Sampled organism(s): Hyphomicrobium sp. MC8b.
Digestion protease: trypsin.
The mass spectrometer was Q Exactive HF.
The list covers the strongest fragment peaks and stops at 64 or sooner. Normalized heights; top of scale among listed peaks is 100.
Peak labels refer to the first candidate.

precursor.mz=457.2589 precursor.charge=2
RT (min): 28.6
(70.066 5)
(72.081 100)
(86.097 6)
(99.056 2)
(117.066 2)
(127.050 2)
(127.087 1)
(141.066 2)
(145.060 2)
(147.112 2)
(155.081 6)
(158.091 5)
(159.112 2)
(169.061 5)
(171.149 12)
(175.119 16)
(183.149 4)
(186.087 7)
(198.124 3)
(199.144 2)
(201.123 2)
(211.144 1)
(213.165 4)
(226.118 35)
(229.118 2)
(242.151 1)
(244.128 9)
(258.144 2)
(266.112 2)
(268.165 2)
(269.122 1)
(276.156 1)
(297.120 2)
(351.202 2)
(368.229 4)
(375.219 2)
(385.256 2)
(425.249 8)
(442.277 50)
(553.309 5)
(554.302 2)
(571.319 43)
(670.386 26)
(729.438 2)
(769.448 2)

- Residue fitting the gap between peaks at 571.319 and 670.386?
  Delta = 99.067; match: valine (V) (residue mass 99.068).

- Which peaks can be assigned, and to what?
  y1 +R	175.119
y3 +PI	385.256
y4 +G	442.277
y5 +E	571.319
y6 +V	670.386
y7 +V	769.448
b2 +GS	145.060
b3 +V	244.128
y1-NH3	158.091
y3-NH3	368.229
y4-NH3	425.249
y5-H2O	553.309
b2-H2O	127.050
b3-H2O	226.118
a2	117.066
internal GP-CO	127.087
internal GP	155.081
internal VV-CO	171.149
internal PI-CO	183.149
internal VV	199.144
internal VE-CO	201.123
internal PI	211.144
internal VE	229.118
internal GPI	268.165
Imm-P	70.066
Imm-V	72.081
Imm-L/I	86.097

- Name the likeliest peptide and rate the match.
  GSVVEGPIR
P(correct): 0.99

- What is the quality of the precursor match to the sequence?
  The theoretical m/z is 457.2587, which gives an error of +0.4 ppm.

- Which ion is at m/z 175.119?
  The signal at m/z 175.119 is annotated y1: the last residue (R), charge 1+.

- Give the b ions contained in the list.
  b2 and b3.